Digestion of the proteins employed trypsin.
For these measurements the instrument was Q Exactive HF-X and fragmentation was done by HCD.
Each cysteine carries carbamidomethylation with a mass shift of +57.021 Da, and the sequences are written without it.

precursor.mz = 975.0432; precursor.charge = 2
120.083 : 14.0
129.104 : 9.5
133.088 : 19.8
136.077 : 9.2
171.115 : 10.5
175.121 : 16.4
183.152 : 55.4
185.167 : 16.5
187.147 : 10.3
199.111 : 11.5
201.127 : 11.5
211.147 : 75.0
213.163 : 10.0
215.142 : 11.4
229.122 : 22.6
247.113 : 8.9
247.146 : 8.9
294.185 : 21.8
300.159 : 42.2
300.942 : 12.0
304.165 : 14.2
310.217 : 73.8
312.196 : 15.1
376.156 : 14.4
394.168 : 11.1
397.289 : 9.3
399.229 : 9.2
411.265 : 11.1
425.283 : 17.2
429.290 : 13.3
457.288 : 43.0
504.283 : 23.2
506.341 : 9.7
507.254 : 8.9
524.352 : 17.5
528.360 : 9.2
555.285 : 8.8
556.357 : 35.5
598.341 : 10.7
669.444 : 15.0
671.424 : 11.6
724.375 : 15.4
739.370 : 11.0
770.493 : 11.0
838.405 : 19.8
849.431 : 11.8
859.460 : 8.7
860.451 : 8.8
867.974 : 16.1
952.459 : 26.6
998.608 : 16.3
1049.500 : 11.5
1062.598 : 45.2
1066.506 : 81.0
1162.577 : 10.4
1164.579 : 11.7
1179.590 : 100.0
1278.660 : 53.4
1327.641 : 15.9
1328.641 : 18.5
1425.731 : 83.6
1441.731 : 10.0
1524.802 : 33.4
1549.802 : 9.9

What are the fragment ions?
120.083 (F immonium), 136.077 (Y immonium), 171.115 (TP-CO internal), 175.121 (y1), 183.152 (PI-CO internal), 185.167 (IV-CO internal), 187.147 (a2), 199.111 (TP internal), 201.127 (TV internal), 211.147 (PI internal), 213.163 (IV internal), 215.142 (b2), 229.122 (VE internal), 247.146 (VF internal), 294.185 (b3-H2O), 304.165 (y2), 310.217 (PIV internal), 312.196 (b3), 397.289 (a4), 411.265 (TPIV internal), 425.283 (b4), 457.288 (PIVF internal), 504.283 (y4), 506.341 (b5-H2O), 524.352 (b5), 556.357 (PIVFV internal), 669.444 (PIVFVI internal), 671.424 (b6), 724.375 (y6), 770.493 (b7), 859.460 (y15-NH3^2), 867.974 (y15^2), 952.459 (y8), 1066.506 (y9), 1179.590 (y10), 1278.660 (y11), 1425.731 (y12), 1524.802 (y13)

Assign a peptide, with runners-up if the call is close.
LTPIVFVINNNGYTVER
Reliability: very strong, 99%
Other candidates: none